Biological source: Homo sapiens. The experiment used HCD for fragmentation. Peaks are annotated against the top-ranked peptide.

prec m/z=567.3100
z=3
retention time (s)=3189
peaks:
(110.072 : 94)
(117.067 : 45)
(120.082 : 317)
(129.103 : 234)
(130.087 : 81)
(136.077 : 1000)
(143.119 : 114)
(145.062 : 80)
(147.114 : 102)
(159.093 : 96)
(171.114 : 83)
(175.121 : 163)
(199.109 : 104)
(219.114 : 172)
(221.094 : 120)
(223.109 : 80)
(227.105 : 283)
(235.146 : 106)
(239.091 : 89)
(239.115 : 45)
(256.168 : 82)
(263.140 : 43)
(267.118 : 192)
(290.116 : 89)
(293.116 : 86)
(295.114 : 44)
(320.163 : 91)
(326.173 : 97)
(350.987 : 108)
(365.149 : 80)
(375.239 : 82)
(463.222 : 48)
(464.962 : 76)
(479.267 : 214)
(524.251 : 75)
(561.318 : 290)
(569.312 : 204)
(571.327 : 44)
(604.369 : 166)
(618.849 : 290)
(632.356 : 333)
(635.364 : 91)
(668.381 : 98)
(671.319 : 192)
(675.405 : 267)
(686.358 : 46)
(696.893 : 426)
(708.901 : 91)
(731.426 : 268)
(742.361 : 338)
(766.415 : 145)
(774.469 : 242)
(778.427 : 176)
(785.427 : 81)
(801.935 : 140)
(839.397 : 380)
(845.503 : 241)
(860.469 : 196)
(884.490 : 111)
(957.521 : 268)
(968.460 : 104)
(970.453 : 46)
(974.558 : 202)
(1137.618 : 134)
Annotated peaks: y6 (675.405); y7 +V (774.469); y8 +A (845.503); y9 +E (974.558); y10 +Y (1137.618); y10++ (569.312); y11++ +V (618.849); y12++ +V (668.381); y13++ +G (696.893); y14++ +Y (778.427); b2 +GS (145.062); b4 +YG (365.149); y9-NH3 (957.521); y9-NH3++ (479.267); b3-H2O (290.116); a2 (117.067); Y immonium (136.077)
Proposed peptide: GSYGVVYEAVIRKTSA
Probability correct: 0.99
PTMs: none | Chemical formula: C76H122N20O24 | Monoisotopic mass: 1698.8941 Da | Precursor mass error: +8.3 ppm | Explained intensity: 39% | Species: Homo sapiens | Stretches of unproven order: G1-S2, I11-A16